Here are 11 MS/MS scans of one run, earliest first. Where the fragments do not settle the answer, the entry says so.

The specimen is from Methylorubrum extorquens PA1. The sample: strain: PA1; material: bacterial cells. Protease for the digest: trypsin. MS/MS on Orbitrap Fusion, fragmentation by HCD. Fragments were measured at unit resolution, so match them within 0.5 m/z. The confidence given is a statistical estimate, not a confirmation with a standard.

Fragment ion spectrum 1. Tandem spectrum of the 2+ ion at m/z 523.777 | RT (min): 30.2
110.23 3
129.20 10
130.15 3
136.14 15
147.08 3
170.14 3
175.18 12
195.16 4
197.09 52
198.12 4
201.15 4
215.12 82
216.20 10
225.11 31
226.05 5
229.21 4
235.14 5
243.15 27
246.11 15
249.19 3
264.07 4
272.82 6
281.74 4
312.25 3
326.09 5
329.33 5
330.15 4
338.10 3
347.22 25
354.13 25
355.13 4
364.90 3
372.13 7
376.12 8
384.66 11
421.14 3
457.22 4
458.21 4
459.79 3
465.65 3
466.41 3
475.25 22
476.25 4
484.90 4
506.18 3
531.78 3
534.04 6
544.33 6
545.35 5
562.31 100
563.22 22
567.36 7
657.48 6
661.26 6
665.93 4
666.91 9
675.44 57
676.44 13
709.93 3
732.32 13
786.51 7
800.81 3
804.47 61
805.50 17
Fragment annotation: 175.18: y1, 246.11: y2, 347.22: y3, 475.25: y4, 562.31: y5, 675.44: y6, 804.47: y7, 243.15: b2, 372.13: b3, 657.48: y6-H2O, 786.51: y7-H2O, 225.11: b2-H2O, 354.13: b3-H2O, 215.12: a2, 355.13: b3-H2O 13C, 476.25: y4 13C, 563.22: y5 13C, 676.44: y6 13C, 805.50: y7 13C
ID: EIELSQTAR - 99%
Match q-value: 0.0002; Taxon: Methylorubrum extorquens; Observed mass: 1045.539 Da

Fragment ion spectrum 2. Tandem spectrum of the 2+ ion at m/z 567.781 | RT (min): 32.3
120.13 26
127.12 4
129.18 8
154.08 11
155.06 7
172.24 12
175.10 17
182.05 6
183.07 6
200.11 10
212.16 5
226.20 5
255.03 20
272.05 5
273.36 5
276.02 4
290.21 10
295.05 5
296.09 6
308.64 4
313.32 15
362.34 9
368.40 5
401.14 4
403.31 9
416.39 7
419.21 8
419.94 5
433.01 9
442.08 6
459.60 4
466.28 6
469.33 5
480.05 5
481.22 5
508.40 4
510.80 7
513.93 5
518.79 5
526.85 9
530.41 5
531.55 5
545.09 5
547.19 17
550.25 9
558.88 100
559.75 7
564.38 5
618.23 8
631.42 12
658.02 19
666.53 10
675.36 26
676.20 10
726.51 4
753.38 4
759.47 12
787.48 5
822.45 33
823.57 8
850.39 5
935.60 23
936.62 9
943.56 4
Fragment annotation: 175.10: y1, 290.21: y2, 419.21: y3, 547.19: y4, 675.36: y5, 822.45: y6, 935.60: y7, 200.11: b2, 313.32: b3, 401.14: y3-H2O, 182.05: b2-H2O, 296.09: b3-NH3, 943.56: b8-NH3, 172.24: a2, 558.88: precursor-H2O++, 120.13: imm. F, 676.20: y5 13C, 823.57: y6 13C, 936.62: y7 13C
ID: QALFQQEDR - 99%
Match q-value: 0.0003; Observed mass: 1133.547 Da

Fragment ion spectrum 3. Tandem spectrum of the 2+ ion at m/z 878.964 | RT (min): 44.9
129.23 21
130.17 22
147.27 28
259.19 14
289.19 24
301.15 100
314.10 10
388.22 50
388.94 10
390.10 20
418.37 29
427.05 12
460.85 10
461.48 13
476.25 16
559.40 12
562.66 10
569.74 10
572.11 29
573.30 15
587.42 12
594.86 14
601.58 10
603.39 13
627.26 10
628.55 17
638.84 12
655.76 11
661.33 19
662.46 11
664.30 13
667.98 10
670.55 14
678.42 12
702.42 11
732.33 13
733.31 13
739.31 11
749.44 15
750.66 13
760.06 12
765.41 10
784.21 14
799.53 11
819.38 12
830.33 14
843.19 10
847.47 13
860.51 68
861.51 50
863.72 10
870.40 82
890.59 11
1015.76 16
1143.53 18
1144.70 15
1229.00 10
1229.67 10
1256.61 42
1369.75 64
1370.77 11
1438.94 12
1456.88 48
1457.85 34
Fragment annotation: 147.27: y1, 301.15: y3, 388.22: y4, 587.42: b5, 1143.53: b11, 1256.61: b12, 1369.75: b13, 1456.88: b14, 627.26: b6-NH3, 129.23: a1, 559.40: a5, 870.40: precursor-H2O++, 1144.70: b11 13C, 1370.77: b13 13C, 1457.85: b14 13C
ID: RTMVVGPNC[+57.0215]AGIISPGK - 99%
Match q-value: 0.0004; Taxon: Methylorubrum extorquens; Observed mass: 1755.913 Da

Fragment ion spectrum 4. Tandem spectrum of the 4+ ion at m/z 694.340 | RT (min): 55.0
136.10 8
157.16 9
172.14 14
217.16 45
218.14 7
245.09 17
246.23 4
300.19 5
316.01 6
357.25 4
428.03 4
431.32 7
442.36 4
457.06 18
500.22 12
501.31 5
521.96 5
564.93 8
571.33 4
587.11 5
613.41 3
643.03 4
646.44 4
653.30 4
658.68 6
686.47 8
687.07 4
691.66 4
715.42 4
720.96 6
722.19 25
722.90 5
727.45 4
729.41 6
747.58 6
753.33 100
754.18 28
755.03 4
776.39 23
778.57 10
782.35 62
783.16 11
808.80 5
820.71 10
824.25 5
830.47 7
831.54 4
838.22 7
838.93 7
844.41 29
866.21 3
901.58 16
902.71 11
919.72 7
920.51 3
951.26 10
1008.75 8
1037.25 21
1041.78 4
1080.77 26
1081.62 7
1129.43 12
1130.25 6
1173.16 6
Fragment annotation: 500.22: y4, 300.19: y5++, 727.45: y6, 457.06: y9++, 643.03: y12++, 686.47: y13++, 722.19: y14++, 778.57: y15++, 901.58: y17++, 951.26: y18++, 1008.75: y19++, 1037.25: y20++, 1080.77: y21++, 753.33: y22+++, 782.35: y23+++, 820.71: y24+++, 245.09: b2, 431.32: b4, 157.16: y1-H2O, 217.16: a2, 776.39: y23-H2O+++ or y23-NH3+++, 844.41: y16++ or y25+++, 501.31: y4 13C
ID: MLADSPSGDVDMLASKDEGGAKVPVER - 99%
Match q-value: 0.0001; Taxon: Methylorubrum extorquens; Observed mass: 2773.331 Da

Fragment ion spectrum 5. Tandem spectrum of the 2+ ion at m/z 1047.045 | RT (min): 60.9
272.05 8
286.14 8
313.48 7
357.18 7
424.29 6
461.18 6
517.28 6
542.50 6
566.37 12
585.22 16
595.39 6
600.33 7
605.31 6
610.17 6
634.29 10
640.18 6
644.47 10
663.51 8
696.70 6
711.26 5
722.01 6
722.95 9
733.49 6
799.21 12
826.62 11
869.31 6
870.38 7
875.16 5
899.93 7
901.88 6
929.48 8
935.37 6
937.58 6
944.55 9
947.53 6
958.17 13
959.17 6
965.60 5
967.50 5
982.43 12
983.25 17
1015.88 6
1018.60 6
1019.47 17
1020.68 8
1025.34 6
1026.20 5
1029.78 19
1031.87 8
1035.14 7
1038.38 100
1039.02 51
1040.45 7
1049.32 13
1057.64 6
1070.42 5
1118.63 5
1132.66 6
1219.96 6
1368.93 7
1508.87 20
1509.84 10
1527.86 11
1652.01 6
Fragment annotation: 566.37: y5, 542.50: y10++, 1508.87: y14, 357.18: b3, 585.22: b5, 1527.86: b14, 272.05: y2-NH3, 1038.38: precursor-H2O++, 1039.02: precursor-NH3++
ID: VTRVEPSLQAAFVEYGGNR - 60%; alternatively anything else - 40%
Observed mass: 2092.075 Da

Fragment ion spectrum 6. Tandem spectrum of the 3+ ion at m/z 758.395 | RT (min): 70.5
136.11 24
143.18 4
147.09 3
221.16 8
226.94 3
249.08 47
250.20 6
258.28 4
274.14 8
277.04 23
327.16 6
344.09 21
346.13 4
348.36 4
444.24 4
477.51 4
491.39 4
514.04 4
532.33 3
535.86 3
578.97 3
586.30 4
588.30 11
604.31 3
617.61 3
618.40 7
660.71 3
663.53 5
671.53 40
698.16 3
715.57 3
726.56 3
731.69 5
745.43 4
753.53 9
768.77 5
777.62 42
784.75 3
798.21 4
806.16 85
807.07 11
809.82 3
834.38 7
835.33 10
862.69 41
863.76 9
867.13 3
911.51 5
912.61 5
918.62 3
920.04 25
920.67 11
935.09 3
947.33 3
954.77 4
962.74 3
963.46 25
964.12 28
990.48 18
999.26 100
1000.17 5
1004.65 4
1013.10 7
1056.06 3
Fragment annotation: 618.40: y6, 586.30: y11++, 671.53: y13++, 777.62: y15++, 806.16: y16++, 862.69: y17++, 920.04: y18++, 963.46: y19++, 999.26: y20++, 277.04: b2, 348.36: b3, 249.08: a2, 990.48: y20-NH3++ or y20-H2O++, 136.11: imm. Y
ID: YLASDLGPDGIRVNALSAGPMR - 99%
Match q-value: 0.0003; Taxon: Methylorubrum extorquens; Observed mass: 2272.163 Da

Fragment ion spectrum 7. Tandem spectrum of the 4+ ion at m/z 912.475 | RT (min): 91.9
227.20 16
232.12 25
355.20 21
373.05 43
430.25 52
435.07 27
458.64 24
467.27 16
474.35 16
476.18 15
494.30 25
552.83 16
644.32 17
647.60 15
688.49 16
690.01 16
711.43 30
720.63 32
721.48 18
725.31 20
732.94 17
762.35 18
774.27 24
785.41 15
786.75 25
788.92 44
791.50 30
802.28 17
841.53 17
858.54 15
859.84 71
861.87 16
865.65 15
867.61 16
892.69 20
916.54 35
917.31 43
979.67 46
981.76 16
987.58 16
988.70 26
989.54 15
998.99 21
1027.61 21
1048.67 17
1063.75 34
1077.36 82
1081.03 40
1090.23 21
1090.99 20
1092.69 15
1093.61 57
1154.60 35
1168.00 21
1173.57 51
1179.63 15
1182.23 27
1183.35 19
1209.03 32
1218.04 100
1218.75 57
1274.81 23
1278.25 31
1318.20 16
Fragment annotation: 474.35: y4, 916.54: y8, 987.58: y9, 1077.36: b22++, 1218.04: b25++, 1173.57: b24-H2O++, 1209.03: b25-H2O++
ID: PETAQTSGSVVQTGGVAFANHLPLALIAGPC[+57.0215]QLEGR - 90%
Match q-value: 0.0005; Taxon: Methylorubrum extorquens; Observed mass: 3645.871 Da

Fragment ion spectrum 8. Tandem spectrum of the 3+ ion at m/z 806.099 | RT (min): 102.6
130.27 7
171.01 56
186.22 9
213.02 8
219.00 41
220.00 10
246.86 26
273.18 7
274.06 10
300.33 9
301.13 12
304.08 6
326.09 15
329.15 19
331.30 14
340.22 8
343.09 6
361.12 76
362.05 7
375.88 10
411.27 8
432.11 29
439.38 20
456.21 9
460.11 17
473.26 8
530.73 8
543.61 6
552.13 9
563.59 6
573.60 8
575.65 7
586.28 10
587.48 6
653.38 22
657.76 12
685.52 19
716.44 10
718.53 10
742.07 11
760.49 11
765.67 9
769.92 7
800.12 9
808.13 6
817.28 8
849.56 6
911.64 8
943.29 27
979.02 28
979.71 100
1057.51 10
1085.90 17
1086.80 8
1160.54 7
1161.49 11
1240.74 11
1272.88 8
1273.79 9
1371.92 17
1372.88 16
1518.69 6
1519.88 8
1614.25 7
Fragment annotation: 331.30: y3, 1272.88: y11, 1371.92: y12, 1518.69: y13, 979.02: y17++, 653.38: y17+++, 1057.51: y19++, 1085.90: y20++, 246.86: b2, 304.08: b3, 361.12: b4, 460.11: b5, 343.09: b4-H2O, 849.56: b16-H2O++, 219.00: a2, 432.11: a5, 800.12: precursor-H2O+++, 362.05: b4 13C, 1372.88: y12 13C
ID: DMGGVPDLLFVIDTNKEQLAIK - 99%
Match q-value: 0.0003; Taxon: Methylorubrum extorquens; Observed mass: 2415.275 Da

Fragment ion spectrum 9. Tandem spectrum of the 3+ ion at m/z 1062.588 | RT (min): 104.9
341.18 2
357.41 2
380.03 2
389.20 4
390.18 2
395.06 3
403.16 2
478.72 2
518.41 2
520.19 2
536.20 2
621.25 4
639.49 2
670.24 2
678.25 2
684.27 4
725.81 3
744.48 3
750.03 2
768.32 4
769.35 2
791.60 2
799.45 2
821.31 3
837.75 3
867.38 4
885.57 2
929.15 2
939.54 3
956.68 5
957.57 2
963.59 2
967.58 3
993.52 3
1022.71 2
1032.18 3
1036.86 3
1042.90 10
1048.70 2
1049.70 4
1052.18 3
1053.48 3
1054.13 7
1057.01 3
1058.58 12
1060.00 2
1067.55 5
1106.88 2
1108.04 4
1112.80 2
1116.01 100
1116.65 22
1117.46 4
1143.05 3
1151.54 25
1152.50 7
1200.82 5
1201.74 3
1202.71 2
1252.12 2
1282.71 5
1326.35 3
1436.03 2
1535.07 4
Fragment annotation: 967.58: y8, 1436.03: y13, 1535.07: y14, 1116.01: y21++, 1151.54: y22++, 1200.82: y23++, 885.57: b8, 1053.48: b10, 1048.70: y9-H2O, 1049.70: y9-NH3, 389.20: b4-H2O, 1058.58: y20-H2O++ or y20-NH3++
ID: FTGTESYVAPPDLTTAVNAAIVLERPLLVK - 90%
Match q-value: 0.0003; Observed mass: 3184.742 Da

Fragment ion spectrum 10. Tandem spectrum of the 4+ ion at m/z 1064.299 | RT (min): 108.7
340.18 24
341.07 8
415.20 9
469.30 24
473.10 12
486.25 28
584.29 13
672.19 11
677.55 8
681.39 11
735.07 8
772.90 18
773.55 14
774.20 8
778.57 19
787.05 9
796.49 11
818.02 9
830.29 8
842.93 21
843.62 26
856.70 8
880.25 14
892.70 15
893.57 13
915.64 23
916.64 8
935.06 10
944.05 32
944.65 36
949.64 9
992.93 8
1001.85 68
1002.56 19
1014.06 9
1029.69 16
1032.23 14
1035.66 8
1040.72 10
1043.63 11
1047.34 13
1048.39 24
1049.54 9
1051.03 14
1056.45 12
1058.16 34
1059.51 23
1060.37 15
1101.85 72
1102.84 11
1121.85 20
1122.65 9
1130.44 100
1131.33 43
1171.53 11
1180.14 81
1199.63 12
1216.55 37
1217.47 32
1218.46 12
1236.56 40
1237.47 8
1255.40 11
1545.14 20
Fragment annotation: 1545.14: y13, 880.25: y15++, 1001.85: y18++, 1058.16: y19++, 735.07: y20+++, 1130.44: y21++, 1180.14: y22++, 1236.56: y23++, 1014.06: y28+++, 415.20: b4, 486.25: b5, 915.64: b8, 1216.55: b10, 1199.63: b10-NH3, 1101.85: y20++ or b9, 916.64: b8 13C, 1217.47: b10 13C
ID: SPVMAWNEWDPLEEVIVGSLDGATIPTHHLTVIFNLPR - 90%
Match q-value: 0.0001; Taxon: Methylorubrum extorquens; Observed mass: 4253.167 Da

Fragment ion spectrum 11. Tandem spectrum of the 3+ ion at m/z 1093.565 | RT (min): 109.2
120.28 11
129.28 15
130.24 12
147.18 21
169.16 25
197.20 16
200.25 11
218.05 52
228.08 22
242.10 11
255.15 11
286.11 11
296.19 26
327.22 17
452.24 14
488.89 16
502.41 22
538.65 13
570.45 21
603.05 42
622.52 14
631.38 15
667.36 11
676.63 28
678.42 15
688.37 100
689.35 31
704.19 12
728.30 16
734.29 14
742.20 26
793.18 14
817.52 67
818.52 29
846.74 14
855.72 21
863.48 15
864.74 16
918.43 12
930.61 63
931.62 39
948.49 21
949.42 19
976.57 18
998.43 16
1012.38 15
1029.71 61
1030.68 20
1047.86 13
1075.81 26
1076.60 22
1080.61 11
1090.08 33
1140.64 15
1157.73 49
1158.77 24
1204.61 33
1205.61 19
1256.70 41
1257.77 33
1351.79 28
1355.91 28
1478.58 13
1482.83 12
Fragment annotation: 147.18: y1, 502.41: y5, 631.38: y6, 688.37: y7, 817.52: y8, 930.61: y9, 1029.71: y10, 1157.73: y11, 1256.70: y12, 1355.91: y13, 728.30: y14++, 286.11: b2, 863.48: b7, 976.57: b8, 488.89: b8++, 1075.81: b9, 538.65: b9++, 1204.61: b10, 603.05: b10++, 1351.79: b11, 676.63: b11++, 1482.83: b12, 742.20: b12++, 864.74: b15++, 1012.38: b18++, 129.28: y1-H2O, 200.25: y2-H2O, 1140.64: y11-NH3, 855.72: b15-H2O++, 120.28: imm. F, 689.35: y7 13C, 818.52: y8 13C, 931.62: y9 13C, 1030.68: y10 13C, 1158.77: y11 13C, 1205.61: b10 13C, 1257.77: y12 13C
ID: ERPFFGELVEFMTSGPVVVQVLEGENAVAK - 99%
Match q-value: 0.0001; Taxon: Methylorubrum extorquens; Observed mass: 3277.673 Da